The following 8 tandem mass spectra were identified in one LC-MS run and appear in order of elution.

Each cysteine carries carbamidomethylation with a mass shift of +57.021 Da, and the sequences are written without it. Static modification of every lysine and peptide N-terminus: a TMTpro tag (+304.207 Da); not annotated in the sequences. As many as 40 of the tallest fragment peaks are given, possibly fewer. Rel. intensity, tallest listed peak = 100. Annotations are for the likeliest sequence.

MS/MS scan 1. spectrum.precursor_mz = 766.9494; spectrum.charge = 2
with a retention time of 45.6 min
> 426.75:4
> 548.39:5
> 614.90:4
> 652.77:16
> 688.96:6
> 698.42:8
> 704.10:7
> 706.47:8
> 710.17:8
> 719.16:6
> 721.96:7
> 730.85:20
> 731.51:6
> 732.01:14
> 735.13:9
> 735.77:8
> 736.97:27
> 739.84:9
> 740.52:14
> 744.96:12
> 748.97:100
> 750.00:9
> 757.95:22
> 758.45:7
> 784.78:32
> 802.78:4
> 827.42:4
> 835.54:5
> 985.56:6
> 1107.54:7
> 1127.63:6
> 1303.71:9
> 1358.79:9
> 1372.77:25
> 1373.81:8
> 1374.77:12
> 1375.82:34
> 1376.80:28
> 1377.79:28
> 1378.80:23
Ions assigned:
b3+: 698.42
y3+: 706.47
p-H2O++: 757.95
b4+: 827.42
y4+: 835.54
y6+: 1127.63
b6+: 1358.79
Call: TYEEVKR
Assignment confidence: very likely
Other possibilities: n/a
Chemical formula: C56[13C]14H115N13[15N]4O20 | Monoisotopic mass: 1531.8855 Da | Neutral mass: 1531.884 Da

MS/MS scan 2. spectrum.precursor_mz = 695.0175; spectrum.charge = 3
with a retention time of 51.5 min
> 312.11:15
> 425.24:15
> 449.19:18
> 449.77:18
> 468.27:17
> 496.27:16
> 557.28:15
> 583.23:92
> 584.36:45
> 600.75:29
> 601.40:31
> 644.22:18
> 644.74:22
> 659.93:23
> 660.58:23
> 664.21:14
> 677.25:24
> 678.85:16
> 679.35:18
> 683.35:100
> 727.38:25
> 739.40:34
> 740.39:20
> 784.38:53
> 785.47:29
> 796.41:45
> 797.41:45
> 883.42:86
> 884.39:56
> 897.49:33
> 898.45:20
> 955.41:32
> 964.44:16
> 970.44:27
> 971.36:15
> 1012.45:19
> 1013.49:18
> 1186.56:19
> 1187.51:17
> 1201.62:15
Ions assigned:
y2+: 312.11
y3+: 425.24
y9++: 449.19
b1+: 468.27
y4+: 496.27
y11++: 557.28
y5+: 583.23
y12++: 600.75
b10++: 644.74
y14++: 678.85
b4+: 727.38
y7+: 739.40
y7+ isotope: 740.39
b5+: 784.38
b5+ isotope: 785.47
y8+: 796.41
b6+: 883.42
b6+ isotope: 884.39
y9+: 897.49
y9+ isotope: 898.45
b17++: 955.41
b7+: 970.44
b7+ isotope: 971.36
y10+: 1012.45
b9+: 1186.56
b9+ isotope: 1187.51
Call: YSGDGVSTDTGGVSALHR
Assignment confidence: near certain
Other possibilities: n/a
Chemical formula: C81[13C]7H140N24[15N]2O32 | Monoisotopic mass: 2082.0303 Da | Neutral mass: 2082.031 Da

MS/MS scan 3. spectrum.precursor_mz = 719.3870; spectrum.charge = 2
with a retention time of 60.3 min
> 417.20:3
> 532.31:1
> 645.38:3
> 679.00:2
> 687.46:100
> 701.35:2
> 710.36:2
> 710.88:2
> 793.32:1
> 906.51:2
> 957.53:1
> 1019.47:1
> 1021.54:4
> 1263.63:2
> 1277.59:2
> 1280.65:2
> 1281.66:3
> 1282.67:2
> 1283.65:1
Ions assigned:
y3+: 417.20
b3+: 645.38
b6+: 906.51
b7+: 1021.54
b9+: 1263.63
Call: NIIGGM[+15.9949]DLER
Assignment confidence: very likely
Other possibilities: n/a
Chemical formula: C54[13C]7H105N15[15N]2O20S | Monoisotopic mass: 1436.7618 Da | Neutral mass: 1436.759 Da

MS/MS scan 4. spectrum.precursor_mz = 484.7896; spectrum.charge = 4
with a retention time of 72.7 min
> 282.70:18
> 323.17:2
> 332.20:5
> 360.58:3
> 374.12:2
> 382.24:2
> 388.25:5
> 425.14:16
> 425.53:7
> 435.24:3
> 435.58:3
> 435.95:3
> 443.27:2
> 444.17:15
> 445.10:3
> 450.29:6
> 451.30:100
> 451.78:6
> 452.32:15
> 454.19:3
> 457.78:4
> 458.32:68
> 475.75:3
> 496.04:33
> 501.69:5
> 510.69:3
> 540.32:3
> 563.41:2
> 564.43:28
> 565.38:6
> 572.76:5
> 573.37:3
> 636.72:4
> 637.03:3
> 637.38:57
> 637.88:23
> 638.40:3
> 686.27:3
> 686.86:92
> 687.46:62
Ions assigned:
y2++: 282.70
y1+: 451.30
y2+: 564.43
y2+ isotope: 565.38
b9++: 637.38
b10++: 686.86
Call: DREAPSLAEVLK
Assignment confidence: very likely
Other possibilities: n/a
Chemical formula: C73[13C]14H148N18[15N]4O26 | Monoisotopic mass: 1935.1286 Da | Neutral mass: 1935.129 Da

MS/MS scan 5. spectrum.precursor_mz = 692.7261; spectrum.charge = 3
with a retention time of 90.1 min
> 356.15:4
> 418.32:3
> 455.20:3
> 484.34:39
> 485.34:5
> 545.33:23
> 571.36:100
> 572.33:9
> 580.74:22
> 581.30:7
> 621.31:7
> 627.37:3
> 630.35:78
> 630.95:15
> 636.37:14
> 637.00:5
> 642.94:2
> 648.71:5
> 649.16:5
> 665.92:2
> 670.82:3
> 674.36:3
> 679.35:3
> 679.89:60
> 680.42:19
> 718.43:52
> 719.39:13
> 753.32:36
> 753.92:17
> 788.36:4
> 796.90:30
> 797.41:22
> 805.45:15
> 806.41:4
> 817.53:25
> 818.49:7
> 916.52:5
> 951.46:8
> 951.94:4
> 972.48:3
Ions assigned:
b1+: 418.32
y4+: 484.34
y4+ isotope: 485.34
y5+: 571.36
b8++: 580.74
b9-H2O++: 621.31
y11-H2O++: 627.37
b9++: 630.35
y11++: 636.37
y12++ or b10++: 679.89
y6+ or b4+: 718.43
b11++: 753.32
b12++: 796.90
b5+: 805.45
b5+ isotope: 806.41
y7+: 817.53
y7+ isotope: 818.49
y8+: 916.52
b15++: 951.46
Call: ITAQSPEEVVFSPLVR
Assignment confidence: very likely
Other possibilities: n/a
Chemical formula: C88[13C]7H155N21[15N]2O28 | Monoisotopic mass: 2075.1587 Da | Neutral mass: 2075.156 Da

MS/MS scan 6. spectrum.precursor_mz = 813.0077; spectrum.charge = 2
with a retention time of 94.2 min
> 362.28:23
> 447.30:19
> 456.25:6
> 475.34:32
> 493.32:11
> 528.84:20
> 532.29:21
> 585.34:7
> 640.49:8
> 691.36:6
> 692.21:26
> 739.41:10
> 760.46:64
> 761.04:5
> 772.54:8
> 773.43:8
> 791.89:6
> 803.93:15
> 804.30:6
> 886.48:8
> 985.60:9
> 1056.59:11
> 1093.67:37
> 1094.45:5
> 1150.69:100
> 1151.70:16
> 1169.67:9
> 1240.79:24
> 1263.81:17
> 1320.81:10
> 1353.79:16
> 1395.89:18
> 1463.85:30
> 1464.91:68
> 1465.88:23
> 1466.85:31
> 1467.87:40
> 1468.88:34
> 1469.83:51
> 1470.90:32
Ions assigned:
b1+: 362.28
a2+: 447.30
y4+: 456.25
b2+: 475.34
b3+: 532.29
y6+: 640.49
y7+: 739.41
b6+: 773.43
p-H2O++: 803.93
b7+: 886.48
b8+: 985.60
b9+: 1056.59
y11+: 1093.67
y12+: 1150.69
b10+: 1169.67
b11+: 1240.79
y13+: 1263.81
b12+: 1353.79
Call: GIGPGSIVALALPR
Assignment confidence: near certain
Other possibilities: n/a
Chemical formula: C68[13C]7H130N18[15N]2O19 | Monoisotopic mass: 1623.9997 Da | Neutral mass: 1624.001 Da

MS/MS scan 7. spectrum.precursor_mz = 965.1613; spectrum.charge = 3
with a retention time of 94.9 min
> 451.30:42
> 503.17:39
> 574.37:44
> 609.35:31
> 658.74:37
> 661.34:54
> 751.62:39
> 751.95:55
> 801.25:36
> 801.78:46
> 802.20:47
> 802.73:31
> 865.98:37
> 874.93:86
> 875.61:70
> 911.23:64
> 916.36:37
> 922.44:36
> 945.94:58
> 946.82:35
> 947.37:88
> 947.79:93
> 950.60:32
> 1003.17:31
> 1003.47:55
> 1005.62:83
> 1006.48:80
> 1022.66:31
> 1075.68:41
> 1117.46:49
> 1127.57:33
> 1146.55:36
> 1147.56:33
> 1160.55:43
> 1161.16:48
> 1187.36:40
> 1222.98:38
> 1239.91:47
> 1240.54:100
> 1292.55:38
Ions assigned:
y5+: 503.17
y6+: 574.37
y7+: 661.34
b12++: 801.78
b13++: 874.93
b15++: 945.94
b16++: 1003.17
y10+: 1003.47
b6+: 1005.62
b19++: 1160.55
b21++: 1239.91
y13+: 1292.55
Call: QLLDACPDVDAVFAANDLSASGALR
Assignment confidence: very likely
Other possibilities: n/a
Chemical formula: C118[13C]7H202N32[15N]2O42S | Monoisotopic mass: 2892.4612 Da | Neutral mass: 2892.462 Da

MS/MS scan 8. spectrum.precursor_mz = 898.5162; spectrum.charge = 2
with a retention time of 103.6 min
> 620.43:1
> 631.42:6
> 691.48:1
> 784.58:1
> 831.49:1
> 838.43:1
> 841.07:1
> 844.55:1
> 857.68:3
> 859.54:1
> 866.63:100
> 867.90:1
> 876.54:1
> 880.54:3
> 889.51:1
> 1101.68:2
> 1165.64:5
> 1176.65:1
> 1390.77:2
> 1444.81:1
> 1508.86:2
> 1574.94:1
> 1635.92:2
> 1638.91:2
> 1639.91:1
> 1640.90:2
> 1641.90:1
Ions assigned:
b3+: 620.43
y5+: 631.42
b4+: 691.48
b8+: 1165.64
b11+: 1508.86
Call: TTLAM[+15.9949]VLDTLEIR
Assignment confidence: very likely
Other possibilities: n/a
Chemical formula: C72[13C]7H139N17[15N]2O25S | Monoisotopic mass: 1795.0086 Da | Neutral mass: 1795.018 Da

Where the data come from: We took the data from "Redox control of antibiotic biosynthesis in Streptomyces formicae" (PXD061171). Species: Streptomyces formicae. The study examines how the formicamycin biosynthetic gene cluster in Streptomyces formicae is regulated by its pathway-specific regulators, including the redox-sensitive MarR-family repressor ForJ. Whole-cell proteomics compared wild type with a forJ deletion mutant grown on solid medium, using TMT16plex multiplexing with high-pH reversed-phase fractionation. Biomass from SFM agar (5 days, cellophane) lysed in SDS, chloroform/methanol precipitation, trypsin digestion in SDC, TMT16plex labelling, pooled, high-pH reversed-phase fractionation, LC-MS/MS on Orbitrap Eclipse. Recorded for this sample: material: whole-cell biomass; medium: SFM agar; time: 5 days growth. Protein cleavage by trypsin. The fragmentation method was CID, and the measurements were made on Orbitrap Eclipse. The fragment scans are low resolution (about ±0.5 m/z).